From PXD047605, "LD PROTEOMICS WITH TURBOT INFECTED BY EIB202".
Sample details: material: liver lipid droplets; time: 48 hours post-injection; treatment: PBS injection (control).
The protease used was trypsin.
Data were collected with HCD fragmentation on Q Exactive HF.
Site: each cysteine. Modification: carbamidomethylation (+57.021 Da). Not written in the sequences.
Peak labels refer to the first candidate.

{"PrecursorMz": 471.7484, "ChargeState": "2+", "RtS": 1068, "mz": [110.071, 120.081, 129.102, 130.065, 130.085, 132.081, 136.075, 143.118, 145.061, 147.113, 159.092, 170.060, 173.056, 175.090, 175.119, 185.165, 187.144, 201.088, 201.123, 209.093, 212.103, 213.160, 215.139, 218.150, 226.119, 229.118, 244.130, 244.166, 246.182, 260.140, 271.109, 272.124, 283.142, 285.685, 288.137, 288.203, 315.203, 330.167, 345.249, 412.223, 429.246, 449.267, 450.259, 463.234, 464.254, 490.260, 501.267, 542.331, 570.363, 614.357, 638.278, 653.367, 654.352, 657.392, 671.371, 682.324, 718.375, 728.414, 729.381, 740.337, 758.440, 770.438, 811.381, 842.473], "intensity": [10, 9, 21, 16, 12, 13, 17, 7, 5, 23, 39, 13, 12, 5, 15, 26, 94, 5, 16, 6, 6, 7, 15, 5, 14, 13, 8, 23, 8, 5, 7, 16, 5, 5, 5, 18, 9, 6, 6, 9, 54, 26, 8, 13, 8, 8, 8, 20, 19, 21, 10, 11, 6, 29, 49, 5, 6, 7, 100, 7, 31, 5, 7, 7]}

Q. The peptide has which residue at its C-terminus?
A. That is lysine (K).

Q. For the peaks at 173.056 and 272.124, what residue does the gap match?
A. The spacing comes out at 99.068. That corresponds to valine (V), residue mass 99.068.

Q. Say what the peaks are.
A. 429.25 y4+, 671.37 y6+, 147.11 y1+, 129.10 y1-H2O+, 542.33 y5+, 201.12 y2-NH3+, 272.12 b3+, 463.23 p-NH3++, 130.09 y1-NH3+, 173.06 b2+, 653.37 y6-H2O+, 412.22 y4-NH3+, 244.13 a3+, 145.06 a2+, 283.14 internal-PNA, 218.15 y2+, 770.44 y7+

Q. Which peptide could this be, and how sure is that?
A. DGVELPNAK (near certain)

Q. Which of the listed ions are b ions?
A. b2 and b3.